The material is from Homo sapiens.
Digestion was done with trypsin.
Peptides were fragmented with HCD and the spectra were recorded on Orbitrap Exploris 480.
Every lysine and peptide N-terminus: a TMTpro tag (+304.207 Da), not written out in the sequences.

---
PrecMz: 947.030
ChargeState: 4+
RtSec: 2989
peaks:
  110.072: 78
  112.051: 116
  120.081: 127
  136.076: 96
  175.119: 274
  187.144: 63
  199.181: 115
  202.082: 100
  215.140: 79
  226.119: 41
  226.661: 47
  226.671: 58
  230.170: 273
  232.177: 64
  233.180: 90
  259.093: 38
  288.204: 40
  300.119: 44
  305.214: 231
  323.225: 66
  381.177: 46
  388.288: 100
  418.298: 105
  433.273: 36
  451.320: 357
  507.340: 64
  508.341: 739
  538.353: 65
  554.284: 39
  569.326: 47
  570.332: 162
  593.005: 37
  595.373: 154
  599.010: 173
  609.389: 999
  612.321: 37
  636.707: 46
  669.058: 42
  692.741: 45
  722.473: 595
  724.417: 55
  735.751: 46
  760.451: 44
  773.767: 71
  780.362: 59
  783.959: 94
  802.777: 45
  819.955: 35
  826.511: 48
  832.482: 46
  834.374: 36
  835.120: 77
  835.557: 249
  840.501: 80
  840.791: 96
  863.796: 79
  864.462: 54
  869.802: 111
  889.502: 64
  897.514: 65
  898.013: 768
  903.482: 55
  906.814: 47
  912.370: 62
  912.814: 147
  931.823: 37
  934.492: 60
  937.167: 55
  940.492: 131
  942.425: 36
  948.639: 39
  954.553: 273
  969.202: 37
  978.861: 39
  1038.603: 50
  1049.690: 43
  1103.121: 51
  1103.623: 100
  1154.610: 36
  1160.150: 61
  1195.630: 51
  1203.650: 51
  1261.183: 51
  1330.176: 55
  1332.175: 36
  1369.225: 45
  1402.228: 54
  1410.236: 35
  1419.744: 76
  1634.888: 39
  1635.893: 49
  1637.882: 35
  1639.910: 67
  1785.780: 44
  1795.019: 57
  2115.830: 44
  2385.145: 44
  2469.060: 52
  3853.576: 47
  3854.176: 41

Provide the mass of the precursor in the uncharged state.
Subtract 1.00728 from the m/z and multiply the result by 4: 3784.091 Da.

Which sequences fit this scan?
- IREESNTKIDLPAENSNSETIIITGK - 99%

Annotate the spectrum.
187.144 = internal-TI-CO, 202.082 = internal-SN, 215.140 = internal-TI, 259.093 = internal-EE, 305.214 = cleaved tag, 418.298 = b1, 451.320 = y1, 508.341 = y2, 599.010 = b10^3+, 609.389 = y3, 636.707 = b11^3+, 669.058 = b12^3+, 692.741 = b13^3+, 722.473 = y4, 735.751 = b14^3+, 773.767 = b15^3+, 783.959 = b8^2+, 802.777 = b16^3+, 832.482 = b4, 835.557 = y5, 840.501 = b9^2+, 840.791 = b17^3+, 869.802 = b18^3+, 889.502 = b10-NH3^2+, 898.013 = b10^2+, 912.814 = b19^3+, 948.639 = y6, 954.553 = b11^2+, 1038.603 = b13^2+, 1049.690 = y7, 1103.121 = b14^2+, 1103.623 = b14^2+ isotope, 1160.150 = b15^2+, 1203.650 = b16^2+, 1410.236 = b20-H2O^2+, 1795.019 = b10

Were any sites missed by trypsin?
2 altogether: after R2 and K8.

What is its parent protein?
Vigilin (HDLBP, Q00341), residues 607 to 632.

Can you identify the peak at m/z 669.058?
The peak at m/z 669.058 belongs to b12^3+, i.e. the first 12 residues (IREESNTKIDLP), charge 3+.